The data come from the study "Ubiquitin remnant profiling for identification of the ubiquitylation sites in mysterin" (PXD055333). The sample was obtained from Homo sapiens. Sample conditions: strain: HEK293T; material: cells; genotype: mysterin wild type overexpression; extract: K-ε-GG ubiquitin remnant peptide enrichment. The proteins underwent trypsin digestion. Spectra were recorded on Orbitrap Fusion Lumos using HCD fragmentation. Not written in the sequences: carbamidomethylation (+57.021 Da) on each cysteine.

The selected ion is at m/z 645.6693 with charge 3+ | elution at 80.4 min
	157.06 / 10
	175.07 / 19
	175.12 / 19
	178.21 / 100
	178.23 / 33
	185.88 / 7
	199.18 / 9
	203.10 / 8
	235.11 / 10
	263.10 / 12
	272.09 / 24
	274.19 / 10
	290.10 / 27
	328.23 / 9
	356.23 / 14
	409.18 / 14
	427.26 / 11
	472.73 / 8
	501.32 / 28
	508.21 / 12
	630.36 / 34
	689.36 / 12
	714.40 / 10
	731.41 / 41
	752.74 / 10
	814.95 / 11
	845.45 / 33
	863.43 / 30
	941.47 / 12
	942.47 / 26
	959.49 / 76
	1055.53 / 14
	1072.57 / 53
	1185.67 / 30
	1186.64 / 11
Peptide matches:
* SSDFAK(gg)IINNTENLVR	99%
Mods: a diglycine remnant of ubiquitin on K6
Chemical formula: C82H135N25O29
Theoretical neutral mass: 1933.9858 Da
Error: +0.2 ppm
Matched intensity: 72%
Cleavages seen: 12 of 15
Source protein: Phosphoserine aminotransferase (PSAT1, Q9Y617)
Identified fragments: y1 +R (175.12), y2 +V (274.19), y4 +NL (501.32), y5 +E (630.36), y6 +T (731.41), y7 +N (845.45), y8 +N (959.49), y9 +I (1072.57), y10 +I (1185.67), y11++ +K(gg) (714.40), b2 +SS (175.07), b3 +D (290.10), b5 +FA (508.21), b7 +K(gg)I (863.43), y8-H2O (941.47), y8-NH3 (942.47), y9-NH3 (1055.53), y13-NH3++ (814.95), b2-H2O (157.06), b3-H2O (272.09), int. DF-CO (235.11), int. DF (263.10), int. K(gg)I-CO (328.23), int. K(gg)I (356.23)